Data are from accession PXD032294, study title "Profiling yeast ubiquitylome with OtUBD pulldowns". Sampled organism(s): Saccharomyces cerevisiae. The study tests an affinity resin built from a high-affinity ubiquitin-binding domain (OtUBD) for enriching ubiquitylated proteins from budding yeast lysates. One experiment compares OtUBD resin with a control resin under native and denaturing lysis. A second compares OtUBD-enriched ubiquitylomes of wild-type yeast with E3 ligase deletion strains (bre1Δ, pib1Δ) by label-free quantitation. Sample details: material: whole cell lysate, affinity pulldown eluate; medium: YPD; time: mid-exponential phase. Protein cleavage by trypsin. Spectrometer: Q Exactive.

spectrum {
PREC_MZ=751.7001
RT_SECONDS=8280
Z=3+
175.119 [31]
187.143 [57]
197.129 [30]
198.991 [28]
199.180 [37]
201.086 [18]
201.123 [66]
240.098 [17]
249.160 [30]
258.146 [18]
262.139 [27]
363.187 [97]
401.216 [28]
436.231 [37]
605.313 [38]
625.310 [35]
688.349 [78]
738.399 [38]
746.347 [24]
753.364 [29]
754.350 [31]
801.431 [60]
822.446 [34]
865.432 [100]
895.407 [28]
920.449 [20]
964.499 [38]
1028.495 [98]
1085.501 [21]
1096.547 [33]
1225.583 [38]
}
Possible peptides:
* ILNHM(ox)IETGAEYIM(ox)ELTDK (90%)
Chemical formula: C97H157N23O34S2
Monoisotopic mass: 2252.0705 Da
Bond coverage: 8 of 18
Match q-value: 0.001
Protein: UTP--glucose-1-phosphate uridylyltransferase (UGP1, P32861)
Position in protein: 256-274
Peak identities:
y2: 262.139
y3: 363.187
y5: 605.313
y7: 865.432
y8: 1028.495
b5: 625.310
b6: 738.399
b10: 1096.547
b11: 1225.583
y6-CH4SO: 688.349
y7-CH4SO: 801.431
y8-CH4SO: 964.499
a2: 199.180
internal-AE: 201.086